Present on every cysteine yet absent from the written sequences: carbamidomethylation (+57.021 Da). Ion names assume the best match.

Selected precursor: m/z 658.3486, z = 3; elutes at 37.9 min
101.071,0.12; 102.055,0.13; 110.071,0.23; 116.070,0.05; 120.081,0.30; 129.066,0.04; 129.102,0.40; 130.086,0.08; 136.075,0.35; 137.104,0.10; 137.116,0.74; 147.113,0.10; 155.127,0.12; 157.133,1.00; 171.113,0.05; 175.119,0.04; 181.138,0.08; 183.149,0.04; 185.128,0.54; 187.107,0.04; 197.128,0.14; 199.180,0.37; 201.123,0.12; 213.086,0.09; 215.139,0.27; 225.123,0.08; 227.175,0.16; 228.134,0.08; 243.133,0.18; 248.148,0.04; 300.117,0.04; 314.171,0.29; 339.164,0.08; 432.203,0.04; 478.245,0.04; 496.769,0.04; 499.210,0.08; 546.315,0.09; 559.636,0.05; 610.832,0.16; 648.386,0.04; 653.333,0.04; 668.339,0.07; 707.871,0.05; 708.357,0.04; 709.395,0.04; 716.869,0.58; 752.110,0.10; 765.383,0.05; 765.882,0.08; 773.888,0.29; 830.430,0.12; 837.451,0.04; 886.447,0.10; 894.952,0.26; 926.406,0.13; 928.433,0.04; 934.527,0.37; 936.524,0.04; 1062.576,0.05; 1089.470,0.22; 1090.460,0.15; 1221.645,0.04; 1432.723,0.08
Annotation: {"y1": 147.113, "y4": 546.315, "y7": 934.527, "y8": 1062.576, "y10^2+": 610.832, "y11^2+": 668.339, "y12": 1432.723, "y12^2+": 716.869, "y13^2+": 773.888, "y14^2+": 830.430, "y15^2+": 894.952, "b2": 185.128, "b3": 314.171, "y1-H2O": 129.102, "y1-NH3": 130.086, "y2-NH3": 187.107, "y12-H2O^2+": 707.871, "y12-NH3^2+": 708.357, "y13-NH3^2+": 765.383, "y15-NH3^2+": 886.447, "a2": 157.133, "int. PD": 213.086, "int. IE-CO": 215.139, "int. IE-H2O": 225.123, "int. IN": 228.134, "int. IE": 243.133, "int. PDS": 300.117, "int. YKW": 478.245, "int. PDSAQ": 499.210, "immonium Q": 101.071, "immonium E": 102.055, "immonium Y": 136.075, "y13-NH3^2+ isotope": 765.882}
Putative peptide: AIEINPDSAQPYKWRGK
Assignment confidence: very strong
Modified residues: none | Calculated monoisotopic mass: 1972.0167 Da | Precursor error: +3.7 ppm | Intensity explained: 63% | Cleavages seen: 10 of 16 | Measured neutral mass: 1972.024 Da | Order taken from the database: A1-I2, S8-A9, P11-K13, W14-G16

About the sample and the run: Source organism: Homo sapiens. Sample conditions: material: cell lysate; method: SILAC, Q Exactive; silac pair: MCF-10A vs MCF-7. The enzyme used for digestion was trypsin. Fragmented by HCD.